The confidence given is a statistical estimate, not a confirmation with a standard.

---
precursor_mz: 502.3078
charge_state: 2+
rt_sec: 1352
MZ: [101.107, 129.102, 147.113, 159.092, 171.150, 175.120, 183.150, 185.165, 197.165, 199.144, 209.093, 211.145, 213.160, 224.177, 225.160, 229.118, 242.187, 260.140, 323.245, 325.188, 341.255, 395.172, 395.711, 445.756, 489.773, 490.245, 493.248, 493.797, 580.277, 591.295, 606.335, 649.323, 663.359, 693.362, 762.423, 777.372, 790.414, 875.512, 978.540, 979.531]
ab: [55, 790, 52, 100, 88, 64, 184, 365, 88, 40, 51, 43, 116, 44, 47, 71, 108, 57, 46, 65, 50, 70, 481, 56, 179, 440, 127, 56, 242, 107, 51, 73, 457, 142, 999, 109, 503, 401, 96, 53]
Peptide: KLVGIFGNR, near certain
Modifications: none; Formula: C46H78N14O11; Theoretical neutral mass: 1002.5974 Da; Error: +3.6 ppm; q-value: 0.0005; Protein: Bifunctional NADP phosphatase/NAD kinase (MMP1489, Q6LX63); Measured neutral mass: 1002.601 Da
Fragment matches: 175.120: y1; 493.248: y4; 606.335: y5; 663.359: y6; 762.423: y7; 875.512: y8; 242.187: b2; 341.255: b3; 224.177: b2-H2O; 225.160: b2-NH3; 323.245: b3-H2O; 101.107: a1; 493.797: prec-NH3++

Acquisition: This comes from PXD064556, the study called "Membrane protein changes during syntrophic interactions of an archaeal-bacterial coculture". Organisms in this study: Nitratidesulfovibrio vulgaris str. Hildenborough and Methanococcus maripaludis S2. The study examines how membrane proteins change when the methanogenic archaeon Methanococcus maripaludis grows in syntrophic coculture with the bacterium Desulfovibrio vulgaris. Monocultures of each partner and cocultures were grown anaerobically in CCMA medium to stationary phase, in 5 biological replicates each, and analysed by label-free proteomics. Experimental condition: treatment: monoculture; material: whole cells; medium: CCMA medium, anaerobic, 37 °C; time: stationary phase. Protein digestion was performed with trypsin. For these measurements the instrument was Orbitrap Exploris 480 and fragmentation was done by HCD.